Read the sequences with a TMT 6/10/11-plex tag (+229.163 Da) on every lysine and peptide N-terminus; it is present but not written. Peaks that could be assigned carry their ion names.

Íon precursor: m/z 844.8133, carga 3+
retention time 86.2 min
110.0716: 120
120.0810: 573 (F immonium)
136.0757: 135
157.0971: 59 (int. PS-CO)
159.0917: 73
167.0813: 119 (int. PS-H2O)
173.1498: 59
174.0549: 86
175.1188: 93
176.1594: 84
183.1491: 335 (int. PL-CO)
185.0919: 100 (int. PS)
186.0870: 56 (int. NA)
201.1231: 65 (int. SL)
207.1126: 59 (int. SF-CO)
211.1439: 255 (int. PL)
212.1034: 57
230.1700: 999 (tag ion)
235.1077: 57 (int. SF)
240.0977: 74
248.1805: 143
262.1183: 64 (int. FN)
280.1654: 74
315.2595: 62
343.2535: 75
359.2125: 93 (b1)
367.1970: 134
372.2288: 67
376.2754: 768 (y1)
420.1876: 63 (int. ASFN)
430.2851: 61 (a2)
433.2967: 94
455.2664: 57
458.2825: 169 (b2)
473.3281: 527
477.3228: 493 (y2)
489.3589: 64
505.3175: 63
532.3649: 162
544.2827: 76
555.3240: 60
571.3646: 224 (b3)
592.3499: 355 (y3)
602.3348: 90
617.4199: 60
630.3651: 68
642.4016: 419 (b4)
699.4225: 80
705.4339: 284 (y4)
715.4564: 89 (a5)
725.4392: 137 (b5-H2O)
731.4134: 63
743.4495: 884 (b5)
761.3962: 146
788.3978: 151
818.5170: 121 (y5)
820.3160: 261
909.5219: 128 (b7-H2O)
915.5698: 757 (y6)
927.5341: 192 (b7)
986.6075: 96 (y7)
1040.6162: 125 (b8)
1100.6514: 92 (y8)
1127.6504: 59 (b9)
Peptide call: EVLATPSLSASFNAPLLDTK
Chance of being right: 99%
Precursor mass error: -2.8 ppm
Bonds covered: 16 of 19
Organism: Equus caballus
Order not fixed by the main ion series: P6-S7, A10-F12

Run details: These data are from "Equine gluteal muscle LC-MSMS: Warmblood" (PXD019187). This one is from Equus caballus. Sample conditions: strain: Warmblood; material: gluteus medius muscle; mixed groups: myofibrillar myopathy and control horses in one TMT10 set; extract: RIPA buffer protein extract, tryptic peptides. Proteolysis was carried out with trypsin. Measurements were performed with Q Exactive HF as the instrument.